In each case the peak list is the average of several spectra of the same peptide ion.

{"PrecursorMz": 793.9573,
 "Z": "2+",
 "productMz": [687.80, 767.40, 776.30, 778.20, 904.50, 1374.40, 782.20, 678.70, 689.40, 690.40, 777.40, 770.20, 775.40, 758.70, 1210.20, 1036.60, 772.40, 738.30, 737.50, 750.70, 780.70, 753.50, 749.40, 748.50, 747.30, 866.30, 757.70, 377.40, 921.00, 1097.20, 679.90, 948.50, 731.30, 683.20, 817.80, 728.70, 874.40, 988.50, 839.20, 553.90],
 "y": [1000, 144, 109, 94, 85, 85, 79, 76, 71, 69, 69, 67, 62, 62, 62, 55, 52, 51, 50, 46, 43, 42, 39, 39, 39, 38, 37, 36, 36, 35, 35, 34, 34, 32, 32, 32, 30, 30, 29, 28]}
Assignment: IVPMEITISLLETK
Assignment confidence: 0.90
Other candidates: -
PTMs: none | Chemical formula: C72H127N15O22S | Theoretical neutral mass: 1585.9001 Da | Intensity explained: 45% | Bond coverage: 3 of 13 | From protein: Uridylate kinase (SPCC1795.05c, O59771) | Residues whose order the peaks leave open: P3-I6, T7-K14
Peak identities: y8 = 904.50, y12 = 1374.40, y12(2+) = 687.80, y13(2+) +V = 737.50, b6 = 683.20, b7-NH3 = 767.40

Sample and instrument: The sample was taken from Schizosaccharomyces pombe. MS/MS fragmentation: CID. Low-resolution MS/MS; allow 0.5 m/z on fragment masses.